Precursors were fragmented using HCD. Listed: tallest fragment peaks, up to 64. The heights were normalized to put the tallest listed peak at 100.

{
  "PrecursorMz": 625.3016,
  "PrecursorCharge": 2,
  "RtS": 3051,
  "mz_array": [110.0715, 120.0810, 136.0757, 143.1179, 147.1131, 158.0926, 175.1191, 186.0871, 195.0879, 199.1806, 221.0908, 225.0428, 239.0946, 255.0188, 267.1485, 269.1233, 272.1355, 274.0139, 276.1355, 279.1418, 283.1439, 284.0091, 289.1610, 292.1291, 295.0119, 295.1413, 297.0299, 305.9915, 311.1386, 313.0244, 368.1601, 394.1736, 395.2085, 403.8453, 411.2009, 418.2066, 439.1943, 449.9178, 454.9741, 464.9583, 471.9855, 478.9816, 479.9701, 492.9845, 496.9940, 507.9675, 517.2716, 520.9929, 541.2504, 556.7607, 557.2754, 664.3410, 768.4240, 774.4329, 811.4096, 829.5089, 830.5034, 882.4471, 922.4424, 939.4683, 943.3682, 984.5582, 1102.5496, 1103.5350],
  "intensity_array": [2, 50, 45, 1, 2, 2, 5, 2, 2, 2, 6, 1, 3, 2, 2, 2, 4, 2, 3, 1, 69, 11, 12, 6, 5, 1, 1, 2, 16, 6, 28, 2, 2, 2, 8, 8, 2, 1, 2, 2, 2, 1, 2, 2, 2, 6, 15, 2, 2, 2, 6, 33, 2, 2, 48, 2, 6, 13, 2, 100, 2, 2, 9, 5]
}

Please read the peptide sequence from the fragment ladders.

Given a precursor m/z of 625.3016 and a charge of 2+, the neutral mass equals 1248.589 Da.

y ions in order from the C-terminus, measured from water plus a proton (19.018):
y1 175.1191: +156.1013 = R
y2 289.1610: +114.0419 = N
y3 418.2066: +129.0456 = E
y4 517.2716: +99.0650 = V
y5 664.3410: +147.0694 = F
y6 811.4096: +147.0686 = F
y7 882.4471: +71.0375 = A
y8 939.4683: +57.0212 = G
Mass difference, last y ion to MH+: 310.13 = maybe F + Y; order not shown

Take a proton (1.007) as the start and read the b series from the N-terminus:
b2 311.1386: +310.1313 = maybe F + Y; order not shown
b3 368.1601: +57.0215 = G
b4 439.1943: +71.0342 = A

So far the sequence reads [310.1313 Da]GAFFVENR, with masses in place of the unread parts.

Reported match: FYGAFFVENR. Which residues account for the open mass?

FY weighs 310.132, for the gap of 310.1313.
Peptide mass: 1248.593 Da (calculated).

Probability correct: 99%
Matched peaks:
ion	m/z
y1	175.1191
y2	289.1610
y3	418.2066
y4	517.2716
y5	664.3410
y6	811.4096
y7	882.4471
y8	939.4683
b2	311.1386
b3	368.1601
b4	439.1943
y1-NH3	158.0926
y2-NH3	272.1355
y8-NH3	922.4424
a2	283.1439
a4	411.2009
int(YG)	221.0908
int(FF-CO)	267.1485
int(GAF)	276.1355
int(YGA)	292.1291
int(FF)	295.1413
F immonium	120.0810
Y immonium	136.0757